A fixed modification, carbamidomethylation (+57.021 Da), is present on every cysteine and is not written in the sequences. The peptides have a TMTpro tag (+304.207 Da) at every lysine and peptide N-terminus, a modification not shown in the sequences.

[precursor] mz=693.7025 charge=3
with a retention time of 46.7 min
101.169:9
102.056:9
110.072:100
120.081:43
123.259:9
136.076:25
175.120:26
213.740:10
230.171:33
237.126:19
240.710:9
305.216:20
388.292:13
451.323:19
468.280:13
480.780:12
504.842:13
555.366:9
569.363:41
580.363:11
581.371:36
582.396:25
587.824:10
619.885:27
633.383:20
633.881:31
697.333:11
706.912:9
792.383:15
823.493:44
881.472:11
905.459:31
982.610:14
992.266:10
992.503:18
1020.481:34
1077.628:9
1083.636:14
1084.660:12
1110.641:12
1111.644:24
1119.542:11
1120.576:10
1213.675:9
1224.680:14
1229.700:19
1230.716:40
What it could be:
- YIIEHVDLGAYYYR 0.99
Modifications: only the fixed ones
Formula: C93[13C]7H144N20[15N]2O26
Calculated monoisotopic mass: 2078.0798 Da
Cleavages seen: 8 of 13
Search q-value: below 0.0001
Source protein: Signal-induced proliferation-associated 1-like protein 2 (Sipa1l2, Q80TE4)
Position in protein: 476-489
Annotation:
102.056: immonium E
110.072: immonium H
136.076: immonium Y
175.120: y1+
305.216: whole tag
468.280: b1+
480.780: b5++
581.371: b2+
587.824: b7++
792.383: y6+
823.493: b4+
905.459: y7+
1020.481: y8+
1119.542: y9+

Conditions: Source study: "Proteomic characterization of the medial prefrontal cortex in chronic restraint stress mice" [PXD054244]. The sample is from Mus musculus. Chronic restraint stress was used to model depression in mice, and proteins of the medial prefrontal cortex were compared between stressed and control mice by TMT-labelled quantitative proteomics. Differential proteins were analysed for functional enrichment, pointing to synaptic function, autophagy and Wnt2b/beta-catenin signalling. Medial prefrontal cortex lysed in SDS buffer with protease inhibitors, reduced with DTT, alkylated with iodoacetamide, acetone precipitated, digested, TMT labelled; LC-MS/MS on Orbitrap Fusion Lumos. Experimental condition: material: medial prefrontal cortex. The protease used was trypsin. Run on Orbitrap Fusion Lumos.